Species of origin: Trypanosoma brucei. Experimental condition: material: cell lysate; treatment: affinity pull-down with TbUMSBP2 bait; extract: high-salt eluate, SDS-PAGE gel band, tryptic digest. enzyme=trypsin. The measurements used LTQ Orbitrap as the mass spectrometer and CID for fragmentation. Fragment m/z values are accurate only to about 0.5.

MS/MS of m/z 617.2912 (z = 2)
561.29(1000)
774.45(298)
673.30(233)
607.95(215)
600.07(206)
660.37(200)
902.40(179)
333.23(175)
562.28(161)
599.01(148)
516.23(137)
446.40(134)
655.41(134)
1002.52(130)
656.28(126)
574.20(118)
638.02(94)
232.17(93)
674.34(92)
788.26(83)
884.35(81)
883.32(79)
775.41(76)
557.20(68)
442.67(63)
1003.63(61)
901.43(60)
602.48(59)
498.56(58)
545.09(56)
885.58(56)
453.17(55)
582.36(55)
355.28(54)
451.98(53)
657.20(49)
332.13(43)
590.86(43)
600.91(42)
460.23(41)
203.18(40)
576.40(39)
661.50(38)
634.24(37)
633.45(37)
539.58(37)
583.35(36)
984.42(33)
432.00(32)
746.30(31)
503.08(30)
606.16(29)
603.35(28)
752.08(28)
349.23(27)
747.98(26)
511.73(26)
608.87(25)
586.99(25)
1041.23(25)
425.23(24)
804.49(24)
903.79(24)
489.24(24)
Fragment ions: {"232.17": "y2 +GR", "333.23": "y3 +T", "446.40": "y4 +L", "561.29": "y5 +D", "660.37": "y6 +V", "774.45": "y7 +N", "902.40": "y8 +Q", "516.23": "y9^2 +E", "203.18": "b2 +SD", "332.13": "b3 +E", "460.23": "b4 +Q", "574.20": "b5 +N", "673.30": "b6 +V", "788.26": "b7 +D", "901.43": "b8 +L", "1002.52": "b9 +T", "557.20": "b5-NH3", "883.32": "b8-H2O", "884.35": "b8-NH3", "984.42": "b9-H2O", "562.28": "y5 M+1", "661.50": "y6 M+1", "674.34": "b6 M+1", "775.41": "y7 M+1", "1003.63": "b9 M+1"}
Match: SDEQNVDLTGR 99%
Formula: C48H80N16O22 | Calculated monoisotopic mass: 1232.5633 Da | Explained intensity: 63% | Backbone bonds with an ion: 8 of 10 | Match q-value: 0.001 | Precursor neutral mass: 1232.568 Da | Order not shown by the fragments: S1-D2, G10-R11